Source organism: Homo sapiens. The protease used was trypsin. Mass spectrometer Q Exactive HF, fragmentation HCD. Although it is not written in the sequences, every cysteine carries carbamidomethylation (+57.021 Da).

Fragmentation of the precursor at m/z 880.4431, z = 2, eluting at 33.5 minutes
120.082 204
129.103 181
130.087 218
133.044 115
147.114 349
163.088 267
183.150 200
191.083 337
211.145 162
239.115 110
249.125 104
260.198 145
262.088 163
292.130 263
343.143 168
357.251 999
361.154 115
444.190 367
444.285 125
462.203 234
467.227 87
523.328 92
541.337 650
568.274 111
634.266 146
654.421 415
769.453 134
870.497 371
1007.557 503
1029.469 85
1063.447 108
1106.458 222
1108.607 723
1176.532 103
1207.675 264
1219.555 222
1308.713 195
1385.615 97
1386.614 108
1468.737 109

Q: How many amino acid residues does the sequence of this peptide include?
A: Length: 15 residues.

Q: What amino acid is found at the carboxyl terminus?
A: K (lysine).

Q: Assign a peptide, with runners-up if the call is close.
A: (carb)-FTCTVTHTDLPSPLK, very likely

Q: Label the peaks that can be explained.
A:
y1	147.114
y2	260.198
y3	357.251
y4	444.285
y5	541.337
y6	654.421
y7	769.453
y8	870.497
y9	1007.557
y10	1108.607
y11	1207.675
y12	1308.713
b1	191.083
b2	292.130
b9	1106.458
b10	1219.555
y1-18	129.103
y1-17	130.087
y5-18	523.328
b5-18	634.266
b12-18	1385.615
a1	163.088
internal LP-28	183.150
internal LP	211.145
internal TH	239.115
internal TC	262.088
internal CTV-18	343.143
internal CTV	361.154
internal TCTV	462.203
internal HTDL	467.227
immonium F	120.082
immonium C(cam)	133.044
b12-18 isotope	1386.614

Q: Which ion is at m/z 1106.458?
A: m/z 1106.458 is assigned as b9, that is, the first 9 residues (FTCTVTHTD), charge 1+.

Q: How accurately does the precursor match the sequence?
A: Calculated m/z 880.4378 implies an error of +6.0 ppm.